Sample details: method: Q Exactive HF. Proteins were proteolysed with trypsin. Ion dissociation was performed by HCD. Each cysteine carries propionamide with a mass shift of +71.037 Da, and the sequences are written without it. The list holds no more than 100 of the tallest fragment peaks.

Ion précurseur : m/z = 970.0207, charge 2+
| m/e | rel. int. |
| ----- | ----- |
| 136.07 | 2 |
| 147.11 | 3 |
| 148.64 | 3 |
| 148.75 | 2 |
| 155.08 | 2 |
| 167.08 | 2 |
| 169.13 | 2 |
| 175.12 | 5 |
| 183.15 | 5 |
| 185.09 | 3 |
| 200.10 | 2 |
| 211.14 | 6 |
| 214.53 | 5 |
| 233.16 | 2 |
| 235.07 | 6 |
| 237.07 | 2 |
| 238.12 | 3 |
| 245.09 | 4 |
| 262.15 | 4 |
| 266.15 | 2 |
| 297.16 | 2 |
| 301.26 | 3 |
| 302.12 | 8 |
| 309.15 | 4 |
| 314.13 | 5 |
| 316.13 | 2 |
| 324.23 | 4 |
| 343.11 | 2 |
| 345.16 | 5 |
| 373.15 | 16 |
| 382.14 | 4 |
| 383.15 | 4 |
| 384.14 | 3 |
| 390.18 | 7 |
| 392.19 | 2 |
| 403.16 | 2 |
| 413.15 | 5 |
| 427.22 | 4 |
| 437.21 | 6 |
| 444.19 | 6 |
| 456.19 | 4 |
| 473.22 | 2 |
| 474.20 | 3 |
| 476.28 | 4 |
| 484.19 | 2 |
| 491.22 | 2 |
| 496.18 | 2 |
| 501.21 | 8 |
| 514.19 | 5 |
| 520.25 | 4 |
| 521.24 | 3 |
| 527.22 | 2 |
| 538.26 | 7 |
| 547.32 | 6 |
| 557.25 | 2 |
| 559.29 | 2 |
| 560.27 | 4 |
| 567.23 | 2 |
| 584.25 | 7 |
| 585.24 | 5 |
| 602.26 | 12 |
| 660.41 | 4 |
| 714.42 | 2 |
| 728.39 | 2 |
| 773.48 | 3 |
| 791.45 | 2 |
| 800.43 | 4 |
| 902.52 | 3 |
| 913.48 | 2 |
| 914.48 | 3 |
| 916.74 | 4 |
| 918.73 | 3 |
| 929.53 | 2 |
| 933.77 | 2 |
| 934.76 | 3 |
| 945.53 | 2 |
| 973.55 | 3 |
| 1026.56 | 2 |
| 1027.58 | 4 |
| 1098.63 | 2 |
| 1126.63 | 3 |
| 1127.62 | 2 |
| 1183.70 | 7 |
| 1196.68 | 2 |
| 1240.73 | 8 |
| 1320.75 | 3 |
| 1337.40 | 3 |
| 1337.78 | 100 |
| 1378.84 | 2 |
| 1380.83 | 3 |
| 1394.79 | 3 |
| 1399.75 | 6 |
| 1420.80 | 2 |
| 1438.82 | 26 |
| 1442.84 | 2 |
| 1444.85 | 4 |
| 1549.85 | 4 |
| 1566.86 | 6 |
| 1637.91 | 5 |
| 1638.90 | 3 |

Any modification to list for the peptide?
Yes, the peptide carries oxidation on M3.

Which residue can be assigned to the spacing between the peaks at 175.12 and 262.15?
The residue mass of serine (S) is 87.03, which matches the gap of 87.03.

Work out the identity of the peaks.
b2: 155.08
y1: 175.12
PL-CO internal: 183.15
AQ internal: 200.10
PL internal: 211.14
b3-CH4SO: 238.12
PM(ox) internal: 245.09
y2: 262.15
b3: 302.12
b4-CH4SO: 309.15
PM(ox)A internal: 316.13
a4: 345.16
b4: 373.15
b5-CH4SO: 437.21
PM(ox)AQ internal: 444.19
y4: 476.28
b5-NH3: 484.19
b5: 501.21
b6-CH4SO: 538.26
y5: 547.32
b6-H2O: 584.25
b6-NH3: 585.24
b6: 602.26
y6: 660.41
y7: 773.48
y8: 902.52
y9: 973.55
y11: 1183.70
y12: 1240.73
y13-NH3: 1320.75
y13: 1337.78
b15-CH4SO: 1399.75
y14-H2O: 1420.80
y14: 1438.82
y15-NH3: 1549.85
y15: 1566.86
y16: 1637.91

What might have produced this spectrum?
GPM(ox)AQTPGPLAELLATLSR
Conf.: high
Also possible: none close

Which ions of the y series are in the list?
y1, y2, y4, y5, y6, y7, y8, y9, y11, y12, y13, y14, y15 and y16.